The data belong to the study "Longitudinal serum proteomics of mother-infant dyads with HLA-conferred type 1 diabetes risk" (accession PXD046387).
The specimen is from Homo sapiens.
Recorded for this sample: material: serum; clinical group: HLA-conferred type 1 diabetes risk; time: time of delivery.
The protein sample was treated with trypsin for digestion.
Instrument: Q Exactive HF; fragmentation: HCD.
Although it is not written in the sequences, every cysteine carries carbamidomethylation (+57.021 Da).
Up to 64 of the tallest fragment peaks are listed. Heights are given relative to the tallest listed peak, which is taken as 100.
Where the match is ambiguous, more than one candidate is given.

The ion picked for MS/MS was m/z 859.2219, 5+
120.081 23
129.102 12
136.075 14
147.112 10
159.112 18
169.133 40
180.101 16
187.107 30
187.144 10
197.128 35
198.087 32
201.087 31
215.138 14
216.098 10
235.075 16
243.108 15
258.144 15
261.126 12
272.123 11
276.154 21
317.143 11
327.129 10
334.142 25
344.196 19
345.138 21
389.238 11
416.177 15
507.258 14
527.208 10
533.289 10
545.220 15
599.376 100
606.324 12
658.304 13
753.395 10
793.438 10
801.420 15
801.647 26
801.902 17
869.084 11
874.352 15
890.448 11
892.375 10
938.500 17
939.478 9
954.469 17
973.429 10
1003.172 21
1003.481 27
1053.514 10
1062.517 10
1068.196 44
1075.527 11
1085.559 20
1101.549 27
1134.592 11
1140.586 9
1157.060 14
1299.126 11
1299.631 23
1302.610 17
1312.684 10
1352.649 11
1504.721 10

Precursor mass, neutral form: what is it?
Computed: 4291.073 Da. Method: (m/z − 1.00728) × 5.

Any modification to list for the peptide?
Yep: oxidation on M8.

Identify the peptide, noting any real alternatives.
GSAEAELM[Oxidation]SVVPVFYVFHYLETGNHWNIFHSDPLIEK, probability 99%

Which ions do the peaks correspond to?
599.38	y5
1068.20	y26+++
169.13	internal VP-CO
197.13	internal VP
198.09	b3-H2O
201.09	internal AE
187.11	internal SV
334.14	internal M[Oxidation]SV
1299.63	y21++ iso1
120.08	F immonium
276.15	y2
345.14	b4
1085.56	y9
344.20	internal PVF
159.11	internal SV-CO
954.47	y16++
938.50	y8
235.08	internal M[Oxidation]S
545.22	b6
801.42	y7
874.35	b9-H2O
258.14	y2-H2O
416.18	b5
507.26	internal PVFY
136.08	Y immonium
1157.06	y19++
658.30	b7
261.13	internal LM[Oxidation]
606.32	internal PVFYV
129.10	y1-H2O
1075.53	y18++
272.12	internal AEA
389.24	y3
1299.13	y21++
317.14	a4
216.10	b3
973.43	b10-H2O
147.11	y1
1312.68	y11
527.21	b6-H2O
753.40	internal PVFYVF
327.13	b4-H2O
892.38	b9

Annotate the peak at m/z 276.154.
m/z 276.154 is due to y2, that is, the last 2 residues (EK), charge 1+.